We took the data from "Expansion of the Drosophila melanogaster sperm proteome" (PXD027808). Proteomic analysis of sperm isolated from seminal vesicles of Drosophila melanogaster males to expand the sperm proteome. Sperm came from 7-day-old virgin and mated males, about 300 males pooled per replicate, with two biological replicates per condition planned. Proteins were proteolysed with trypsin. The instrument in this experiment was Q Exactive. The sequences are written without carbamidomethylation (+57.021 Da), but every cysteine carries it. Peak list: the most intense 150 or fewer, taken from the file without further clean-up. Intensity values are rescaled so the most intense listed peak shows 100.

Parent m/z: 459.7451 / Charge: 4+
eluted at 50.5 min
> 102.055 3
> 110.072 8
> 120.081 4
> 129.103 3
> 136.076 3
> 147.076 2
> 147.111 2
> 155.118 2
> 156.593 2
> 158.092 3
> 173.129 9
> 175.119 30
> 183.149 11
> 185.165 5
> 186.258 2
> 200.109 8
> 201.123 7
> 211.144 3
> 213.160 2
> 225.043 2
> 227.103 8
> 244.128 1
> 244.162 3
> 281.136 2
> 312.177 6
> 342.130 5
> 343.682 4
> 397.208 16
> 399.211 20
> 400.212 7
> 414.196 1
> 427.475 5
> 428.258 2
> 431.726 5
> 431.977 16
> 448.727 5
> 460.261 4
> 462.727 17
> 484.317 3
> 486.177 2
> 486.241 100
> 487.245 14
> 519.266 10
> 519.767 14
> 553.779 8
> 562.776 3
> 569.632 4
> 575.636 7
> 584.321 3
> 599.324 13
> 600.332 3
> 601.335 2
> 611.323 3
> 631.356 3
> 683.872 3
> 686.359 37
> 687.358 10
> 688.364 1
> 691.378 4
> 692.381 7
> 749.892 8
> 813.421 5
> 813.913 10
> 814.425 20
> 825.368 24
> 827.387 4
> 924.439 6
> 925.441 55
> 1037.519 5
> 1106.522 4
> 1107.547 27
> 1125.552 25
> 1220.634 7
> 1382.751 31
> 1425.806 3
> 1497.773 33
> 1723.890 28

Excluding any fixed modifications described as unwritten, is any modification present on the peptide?
Nope.

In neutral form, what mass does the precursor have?
1834.951 Da, calculated as (m/z − 1.00728) × 4.

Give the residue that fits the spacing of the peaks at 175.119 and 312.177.
Gap: 137.058 | Match: histidine (H) | Residue mass: 137.059

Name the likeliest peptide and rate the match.
LPEDTRPEVISISSHR [very strong]

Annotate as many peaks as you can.
- 175.119: y1
- 312.177: y2
- 156.593: y2++
- 399.211: y3
- 200.109: y3++
- 486.241: y4
- 599.324: y5
- 686.359: y6
- 343.682: y6++
- 691.378: y12++
- 813.421: y14++
- 211.144: b2
- 1037.519: b9
- 519.266: b9++
- 158.092: y1-NH3
- 183.149: a2
- 342.130: int PED
- 102.055: imm. E
- 110.072: imm. H
- 400.212: y3 13C
- 487.245: y4 13C
- 600.332: y5 13C
- 601.335: y5 13C2
- 687.358: y6 13C
- 688.364: y6 13C2

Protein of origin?
AT22944p (tous, Q8IHA3), residues 68 to 83.